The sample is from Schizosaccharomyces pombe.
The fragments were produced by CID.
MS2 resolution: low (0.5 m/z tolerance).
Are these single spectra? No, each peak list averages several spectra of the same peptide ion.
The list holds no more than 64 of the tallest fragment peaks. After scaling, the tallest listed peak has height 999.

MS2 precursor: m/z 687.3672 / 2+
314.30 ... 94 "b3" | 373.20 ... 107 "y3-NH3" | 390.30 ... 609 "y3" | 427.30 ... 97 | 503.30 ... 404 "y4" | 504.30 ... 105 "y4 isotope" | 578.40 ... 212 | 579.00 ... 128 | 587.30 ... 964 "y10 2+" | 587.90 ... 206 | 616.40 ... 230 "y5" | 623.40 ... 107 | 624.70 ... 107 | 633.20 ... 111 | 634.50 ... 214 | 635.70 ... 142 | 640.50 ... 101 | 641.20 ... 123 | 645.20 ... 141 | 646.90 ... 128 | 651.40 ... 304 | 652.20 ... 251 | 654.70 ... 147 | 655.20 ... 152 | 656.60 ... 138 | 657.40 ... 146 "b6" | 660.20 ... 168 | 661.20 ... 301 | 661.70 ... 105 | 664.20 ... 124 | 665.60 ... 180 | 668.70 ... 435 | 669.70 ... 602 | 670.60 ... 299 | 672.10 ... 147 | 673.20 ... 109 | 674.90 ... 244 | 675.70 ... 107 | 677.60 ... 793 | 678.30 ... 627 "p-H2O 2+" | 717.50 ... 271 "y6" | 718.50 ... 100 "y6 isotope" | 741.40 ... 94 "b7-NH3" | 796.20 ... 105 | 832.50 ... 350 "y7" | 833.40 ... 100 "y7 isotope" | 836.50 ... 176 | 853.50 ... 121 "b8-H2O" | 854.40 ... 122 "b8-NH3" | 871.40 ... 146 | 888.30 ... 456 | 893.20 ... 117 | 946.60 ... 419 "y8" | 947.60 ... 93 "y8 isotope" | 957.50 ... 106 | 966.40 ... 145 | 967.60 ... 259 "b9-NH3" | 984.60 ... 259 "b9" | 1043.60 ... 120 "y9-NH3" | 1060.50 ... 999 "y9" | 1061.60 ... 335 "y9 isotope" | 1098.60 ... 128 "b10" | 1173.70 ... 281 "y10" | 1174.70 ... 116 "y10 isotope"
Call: SLINNDTLLNEK (99%)
Elemental formula: C58H100N16O22; Theoretical neutral mass: 1372.7198 Da; Explained intensity: 49%; From protein: Ubiquitin carboxyl-terminal hydrolase 5 (ubp5, Q09879); Location: 13-24; Protein's organism: Schizosaccharomyces pombe